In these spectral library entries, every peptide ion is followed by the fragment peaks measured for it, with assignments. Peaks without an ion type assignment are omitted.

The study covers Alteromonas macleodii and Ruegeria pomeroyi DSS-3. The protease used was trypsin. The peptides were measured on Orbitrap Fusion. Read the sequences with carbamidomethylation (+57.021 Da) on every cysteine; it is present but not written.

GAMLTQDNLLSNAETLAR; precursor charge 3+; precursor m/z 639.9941
861.441(1.000) y(8)
175.119(0.485) y(1)
460.288(0.475) y(4)
589.331(0.464) y(5)
660.365(0.404) y(6)
260.106(0.398) b(3)
774.409(0.342) y(7)
974.527(0.260) y(9)
844.421(0.259) y(8)-NH3
197.128(0.166) int. LT-H2O
230.113(0.163) int. TQ
246.156(0.158) y(2)
187.144(0.136) int. LT-CO
957.504(0.135) y(9)-NH3
215.139(0.129) int. LT
158.093(0.120) y(1)-NH3
944.453(0.111) b(9)
202.082(0.107) int. SN
359.241(0.101) y(3)
201.123(0.096) int. LS
Certainty: 0.99